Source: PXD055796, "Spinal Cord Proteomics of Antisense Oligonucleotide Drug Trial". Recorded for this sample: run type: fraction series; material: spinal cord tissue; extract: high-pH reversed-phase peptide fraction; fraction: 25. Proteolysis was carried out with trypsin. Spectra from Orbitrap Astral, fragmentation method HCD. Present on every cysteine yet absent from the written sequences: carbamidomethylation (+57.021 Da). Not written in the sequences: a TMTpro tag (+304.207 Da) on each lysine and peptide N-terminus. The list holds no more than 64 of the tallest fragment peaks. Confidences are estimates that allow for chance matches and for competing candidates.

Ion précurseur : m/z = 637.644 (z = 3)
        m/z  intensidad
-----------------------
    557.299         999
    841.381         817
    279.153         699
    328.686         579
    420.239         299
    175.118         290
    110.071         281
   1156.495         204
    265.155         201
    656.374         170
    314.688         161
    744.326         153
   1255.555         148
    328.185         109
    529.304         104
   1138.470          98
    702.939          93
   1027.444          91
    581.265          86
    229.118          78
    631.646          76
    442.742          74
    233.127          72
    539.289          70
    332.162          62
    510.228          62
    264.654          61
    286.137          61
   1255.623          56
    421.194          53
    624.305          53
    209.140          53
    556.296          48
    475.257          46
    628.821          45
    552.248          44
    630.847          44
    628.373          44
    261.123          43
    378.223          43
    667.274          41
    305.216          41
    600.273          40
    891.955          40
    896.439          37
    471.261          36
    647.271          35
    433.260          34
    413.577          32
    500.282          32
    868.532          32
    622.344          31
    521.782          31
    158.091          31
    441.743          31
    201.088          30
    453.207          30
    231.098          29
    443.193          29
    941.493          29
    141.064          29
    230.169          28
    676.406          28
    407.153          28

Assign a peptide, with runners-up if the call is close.
#1 DHVVEGEPYAGYDR, confident

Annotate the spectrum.
immonium H 110.07; y1-NH3 158.09; y1 175.12; int. VE 229.12; int. PY-CO 233.13; int. PY 261.12; b2(2+) 279.15; int. VEG 286.14; intact tag 305.22; int. VVE 328.19; b3(2+) 328.69; int. PYA 332.16; b4(2+) 378.22; int. AGYD 407.15; b1 420.24; y7(2+) 421.19; b5(2+) 442.74; y3 453.21; y4 510.23; a2 529.30; b2-H2O 539.29; b2 557.30; y5 581.27; a3 628.37; parent-H2O(3+) 631.65; b3 656.37; int. PYAGYD 667.27; y6 744.33; y7 841.38; b6 941.49; y9 1027.44; y10-H2O 1138.47; y10 1156.50; y11 1255.56

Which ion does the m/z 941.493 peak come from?
That's b6 at m/z 941.493, in other words the first 6 residues (DHVVEG), charge 1+.

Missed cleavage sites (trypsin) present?
Zero.

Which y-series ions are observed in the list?
y1, y3, y4, y5, y6, y7, y9, y10 and y11.

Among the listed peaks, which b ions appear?
b1, b2, b3, b4, b5 and b6.